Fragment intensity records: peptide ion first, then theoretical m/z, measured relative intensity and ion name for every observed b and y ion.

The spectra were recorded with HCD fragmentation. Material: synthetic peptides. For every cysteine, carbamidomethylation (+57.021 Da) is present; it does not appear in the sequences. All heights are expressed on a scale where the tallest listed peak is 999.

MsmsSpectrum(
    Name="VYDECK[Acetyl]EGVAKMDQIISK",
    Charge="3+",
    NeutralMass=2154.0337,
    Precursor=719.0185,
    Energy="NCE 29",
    mz_array=np.array([147.113, 234.145, 263.139, 347.229, 378.166, 460.313, 517.289, 588.372, 595.334, 659.855, 703.398, 744.908, 824.923, 834.439, 889.445, 946.958, 962.534, 1023.409, 1028.490, 1033.571, 1189.661, 1318.703]),
    intensity_array=np.array([60, 130, 120, 90, 60, 30, 30, 40, 60, 30, 10, 110, 200, 80, 220, 999, 50, 10, 380, 70, 80, 50]),
    ion=["y1", "y2", "b2", "y3", "b3", "y4", "y9++", "y5", "y11++", "y12++", "y6", "y13++", "y14++", "y7", "y15++", "y16++", "y8", "b8", "y17++", "y9", "y11", "y12"]
)

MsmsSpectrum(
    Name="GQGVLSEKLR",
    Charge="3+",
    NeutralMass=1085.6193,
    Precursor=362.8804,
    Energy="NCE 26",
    mz_array=np.array([175.119, 186.087, 208.653, 243.109, 273.174, 288.203, 316.690, 373.232, 416.298, 422.766, 451.277, 456.761, 545.341, 632.373, 745.457]),
    intensity_array=np.array([120, 260, 20, 20, 20, 140, 440, 849, 240, 130, 919, 10, 250, 999, 569]),
    ion=["y1", "b2", "y3++", "b3", "y4++", "y2", "y5++", "y6++", "y3", "y7++", "y8++", "b9++", "y4", "y5", "y6"]
)

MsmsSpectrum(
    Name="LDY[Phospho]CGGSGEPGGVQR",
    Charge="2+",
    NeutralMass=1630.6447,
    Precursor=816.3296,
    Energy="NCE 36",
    mz_array=np.array([175.119, 229.118, 303.178, 459.267, 472.148, 516.289, 613.342, 742.384, 799.406, 886.438, 943.459, 1000.481, 1160.511]),
    intensity_array=np.array([140, 160, 80, 30, 250, 30, 999, 60, 190, 150, 180, 490, 220]),
    ion=["y1", "b2", "y2", "y4", "b3", "y5", "y6", "y7", "y8", "y9", "y10", "y11", "y12"]
)

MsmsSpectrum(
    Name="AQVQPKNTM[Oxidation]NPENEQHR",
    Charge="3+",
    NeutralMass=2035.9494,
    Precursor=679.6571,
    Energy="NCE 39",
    mz_array=np.array([175.119, 200.103, 299.171, 312.178, 406.686, 427.230, 440.236, 455.212, 569.279, 683.322, 757.344, 805.871, 812.365, 909.417, 1023.460, 1128.547]),
    intensity_array=np.array([280, 999, 180, 90, 50, 50, 160, 120, 80, 330, 50, 90, 180, 649, 120, 50]),
    ion=["y1", "b2", "b3", "y2", "y6++", "b4", "y3", "y7++", "y4", "y5", "y12++", "y13++", "y6", "y7", "y8", "b10"]
)

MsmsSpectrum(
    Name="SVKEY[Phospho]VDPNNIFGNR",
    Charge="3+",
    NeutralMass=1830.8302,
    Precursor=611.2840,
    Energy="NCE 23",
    mz_array=np.array([175.119, 346.183, 451.189, 466.241, 493.252, 523.754, 556.737, 606.336, 613.758, 670.300, 720.379, 786.343, 901.370, 1112.466, 1226.509]),
    intensity_array=np.array([20, 210, 100, 230, 999, 30, 90, 190, 380, 240, 140, 130, 460, 30, 140]),
    ion=["y1", "y3", "b7++", "y8++", "y4", "y9++", "b9++", "y5", "b10++", "b11++", "y6", "b6", "b7", "b9", "b10"]
)

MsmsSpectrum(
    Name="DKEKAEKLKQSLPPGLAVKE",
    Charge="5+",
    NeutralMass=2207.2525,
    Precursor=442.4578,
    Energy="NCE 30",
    mz_array=np.array([148.060, 223.634, 244.129, 276.155, 280.176, 357.213, 373.172, 375.224, 400.231, 405.740, 415.224, 422.919, 429.242, 446.261, 466.937, 471.766, 499.287, 501.267, 531.638, 535.814, 550.646, 559.345, 572.304, 588.340, 599.843, 616.366, 633.874, 643.359, 699.901, 713.419, 748.428, 825.465, 942.525]),
    intensity_array=np.array([60, 140, 90, 979, 80, 70, 80, 470, 20, 50, 30, 20, 50, 999, 480, 30, 500, 50, 70, 20, 390, 120, 30, 20, 30, 240, 20, 50, 300, 120, 40, 150, 20]),
    ion=["y1", "y4++", "b2", "y2", "y5++", "y7++", "b3", "y3", "b10+++", "y8++", "b7++", "y12+++", "b11+++", "y4", "b12+++", "b8++", "b13+++", "b4", "b14+++", "b9++", "b15+++", "y5", "b5", "b16+++", "b10++", "y6", "y12++", "b11++", "b12++", "y7", "b13++", "b15++", "b8"]
)

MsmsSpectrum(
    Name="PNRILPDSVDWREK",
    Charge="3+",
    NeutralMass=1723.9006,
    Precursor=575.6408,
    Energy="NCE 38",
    mz_array=np.array([147.113, 212.103, 241.148, 276.155, 309.672, 367.185, 368.204, 416.719, 481.288, 566.275, 594.372, 618.336, 725.383, 733.363, 806.452, 832.431, 893.484, 919.463, 1034.490, 1131.543]),
    intensity_array=np.array([689, 60, 90, 60, 110, 80, 340, 70, 460, 70, 609, 999, 80, 729, 509, 130, 180, 210, 140, 90]),
    ion=["y1", "b2", "b4++", "y2", "y4++", "y5++", "b3", "y6++", "b4", "y9++", "b5", "y4", "b12++", "y5", "b7", "y6", "b8", "y7", "y8", "y9"]
)